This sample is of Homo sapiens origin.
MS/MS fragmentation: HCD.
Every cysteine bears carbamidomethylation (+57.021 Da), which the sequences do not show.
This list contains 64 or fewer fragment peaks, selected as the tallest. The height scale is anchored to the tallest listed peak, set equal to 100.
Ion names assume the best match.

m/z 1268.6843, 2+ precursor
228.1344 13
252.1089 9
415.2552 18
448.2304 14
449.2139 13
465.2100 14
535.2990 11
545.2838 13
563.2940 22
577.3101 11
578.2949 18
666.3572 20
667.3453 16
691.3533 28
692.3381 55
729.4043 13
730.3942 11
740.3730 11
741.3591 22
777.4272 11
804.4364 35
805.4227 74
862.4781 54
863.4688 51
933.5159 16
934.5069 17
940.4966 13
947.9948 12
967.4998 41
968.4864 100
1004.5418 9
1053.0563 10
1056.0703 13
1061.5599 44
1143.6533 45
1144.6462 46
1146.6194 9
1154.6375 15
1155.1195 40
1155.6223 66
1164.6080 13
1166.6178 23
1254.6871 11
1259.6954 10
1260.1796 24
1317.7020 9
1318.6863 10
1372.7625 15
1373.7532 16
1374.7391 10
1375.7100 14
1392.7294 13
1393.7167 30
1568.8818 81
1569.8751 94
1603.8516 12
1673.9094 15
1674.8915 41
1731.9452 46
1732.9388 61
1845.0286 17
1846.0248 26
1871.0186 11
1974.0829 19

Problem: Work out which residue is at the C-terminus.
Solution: The residue is valine (V).

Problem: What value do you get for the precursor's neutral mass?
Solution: 2535.354 Da, from (m/z − 1.00728) × 2.

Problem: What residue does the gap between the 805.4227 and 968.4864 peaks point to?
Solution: Here the gap is 163.0637, a match for tyrosine (Y) with its residue mass of 163.0633.

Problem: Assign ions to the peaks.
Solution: 415.26 = y4 | 666.36 = y6 | 862.48 = y8 | 933.52 = y9 | 1143.65 = y11 | 1372.76 = y13 | 1568.88 = y15 | 1731.95 = y16 | 1845.03 = y17 | 1974.08 = y18 | 1056.07 = y19 2+ | 1155.12 = y21 2+ | 228.13 = b2 | 563.29 = b5 | 692.34 = b6 | 805.42 = b7 | 968.49 = b8 | 1164.61 = b10 | 1393.72 = b12 | 1603.85 = b14 | 1674.89 = b15 | 1871.02 = b17 | 1004.54 = b18 2+ | 1061.56 = b19 2+ | 1166.62 = b21 2+ | 1254.69 = y12-NH3 | 545.28 = b5-H2O | 1375.71 = b12-H2O | 1053.06 = b19-NH3 2+ | 535.30 = a5 | 777.43 = a7 | 940.50 = a8 | 1260.18 = precursor-NH3 2+ | 252.11 = internal HN | 448.23 = internal PVHN | 465.21 = internal PTHQ[Deamidated] | 578.29 = internal PTHQ[Deamidated]I | 741.36 = internal PTHQ[Deamidated]IY | 1155.62 = y21 2+ isotope | 1569.88 = y15 isotope | 1732.94 = y16 isotope | 1846.02 = y17 isotope

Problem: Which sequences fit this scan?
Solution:
1. LNPTHQ[Deamidated]IYPVTQPLAPVHNPISV [very strong, 99%]